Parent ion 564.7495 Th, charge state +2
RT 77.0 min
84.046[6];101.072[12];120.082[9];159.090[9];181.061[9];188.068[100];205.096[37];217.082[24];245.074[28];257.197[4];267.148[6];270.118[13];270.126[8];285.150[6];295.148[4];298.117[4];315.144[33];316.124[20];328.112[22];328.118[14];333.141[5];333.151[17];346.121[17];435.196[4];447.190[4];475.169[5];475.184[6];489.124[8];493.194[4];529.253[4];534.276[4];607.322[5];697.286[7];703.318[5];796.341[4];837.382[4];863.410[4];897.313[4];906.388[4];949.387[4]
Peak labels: 205.096 -> y1, 333.151 -> y2, 245.074 -> b2, 346.121 -> b3, 493.194 -> b4, 697.286 -> b6, 796.341 -> b7, 315.144 -> y2-H2O, 316.124 -> y2-NH3, 328.112 -> b3-H2O, 475.184 -> b4-H2O, 906.388 -> b8-H2O, 217.082 -> a2, 285.150 -> GVQ internal, 84.046 -> Imm-E-H2O, 101.072 -> Imm-Q, 120.082 -> Imm-F, 159.090 -> Imm-W
Likeliest peptide: DETFFGVQW
ID confidence: 99%
Modified residues: none | Chemical formula: C54H69N11O16 | Precursor error: -7.0 ppm | Bond coverage: 6 of 8 | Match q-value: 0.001 | Order not fixed by the main ion series: D1-E2, F5-G6

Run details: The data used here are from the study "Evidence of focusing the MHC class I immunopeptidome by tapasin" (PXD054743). This one is from Homo sapiens. Enzyme: none (no digestion step). The data come from TripleTOF 5600.